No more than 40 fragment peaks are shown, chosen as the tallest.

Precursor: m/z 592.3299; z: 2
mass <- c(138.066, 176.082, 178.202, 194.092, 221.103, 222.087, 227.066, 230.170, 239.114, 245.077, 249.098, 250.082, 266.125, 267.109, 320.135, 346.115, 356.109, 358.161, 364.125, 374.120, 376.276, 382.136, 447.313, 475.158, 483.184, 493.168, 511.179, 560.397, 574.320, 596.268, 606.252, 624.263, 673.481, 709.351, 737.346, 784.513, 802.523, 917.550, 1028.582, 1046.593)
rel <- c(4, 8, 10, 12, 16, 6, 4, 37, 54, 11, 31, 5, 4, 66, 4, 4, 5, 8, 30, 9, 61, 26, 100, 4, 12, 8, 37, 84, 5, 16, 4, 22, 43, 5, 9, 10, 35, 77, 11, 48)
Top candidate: (+42.01)-M(+15.99)FRMLAK(+229.16) (moderate) / (+42.01)-MFRM(+15.99)LAK(+229.16) (very low)
Ion assignments (first sequence): 447.313 (y2), 560.397 (y3), 376.276 (y1), 230.170 (intact tag), 624.263 (b4), 596.268 (a4), 737.346 (b5), 709.351 (a5), 606.252 (b4-18)

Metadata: Species of origin: Mus musculus. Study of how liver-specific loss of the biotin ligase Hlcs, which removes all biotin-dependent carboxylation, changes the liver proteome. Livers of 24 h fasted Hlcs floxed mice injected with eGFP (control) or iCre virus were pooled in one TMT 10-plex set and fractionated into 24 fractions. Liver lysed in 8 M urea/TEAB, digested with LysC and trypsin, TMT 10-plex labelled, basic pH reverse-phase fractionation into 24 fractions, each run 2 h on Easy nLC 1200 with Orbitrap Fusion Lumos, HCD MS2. Sample details: run type: fraction series; material: liver; genotype: Hlcs floxed; time: 24 h fasted; tmt mix: eGFP-injected control and iCre-injected Hlcs liver knockout; fraction: 3. Proteins were subjected to digestion with trypsin. Spectra were recorded on Orbitrap Fusion Lumos using HCD fragmentation.